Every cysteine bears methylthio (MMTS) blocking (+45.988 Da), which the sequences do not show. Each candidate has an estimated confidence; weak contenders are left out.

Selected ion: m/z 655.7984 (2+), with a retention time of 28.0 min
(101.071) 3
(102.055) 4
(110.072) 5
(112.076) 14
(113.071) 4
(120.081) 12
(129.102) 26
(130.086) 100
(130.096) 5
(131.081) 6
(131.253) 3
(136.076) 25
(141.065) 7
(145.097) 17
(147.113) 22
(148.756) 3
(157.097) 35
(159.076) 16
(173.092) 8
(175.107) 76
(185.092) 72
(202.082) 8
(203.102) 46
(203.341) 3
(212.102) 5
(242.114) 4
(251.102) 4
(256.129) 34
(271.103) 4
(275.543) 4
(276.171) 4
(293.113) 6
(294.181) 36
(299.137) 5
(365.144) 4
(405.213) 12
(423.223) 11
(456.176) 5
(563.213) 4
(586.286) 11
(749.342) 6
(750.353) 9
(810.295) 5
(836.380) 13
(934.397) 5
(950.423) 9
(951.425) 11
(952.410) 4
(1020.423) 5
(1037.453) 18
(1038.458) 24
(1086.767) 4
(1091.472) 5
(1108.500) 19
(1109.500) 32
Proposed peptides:
- TTASNSYYEFK [99%]
Mods: none
Chemical formula: C59H83N13O21
Calculated mass: 1309.5826 Da
Error: -0.3 ppm
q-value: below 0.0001
Assignments: immonium E = 102.055, immonium F = 120.081, y1-H2O = 129.102, y1-NH3 = 130.086, AS-CO internal = 131.081, immonium Y = 136.076, AS-H2O internal = 141.065, TA-CO internal = 145.097, y1 = 147.113, AS internal = 159.076, TA internal = 173.092, a2 = 175.107, b2-H2O = 185.092, SN internal = 202.082, b2 = 203.102, SY internal = 251.102, b3-H2O = 256.129, y2-H2O = 276.171, YE internal = 293.113, y2 = 294.181, NSY internal = 365.144, y3-H2O = 405.213, y3 = 423.223, YYE internal = 456.176, y4 = 586.286, y5 = 749.342, y6 = 836.380, y7 = 950.423, y7 13C = 951.425, y8-NH3 = 1020.423, y8 = 1037.453, y9-NH3 = 1091.472, y9 = 1108.500

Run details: Sample origin: Diaphorina citri. Digestion protease: trypsin. MS/MS acquired on Q Exactive.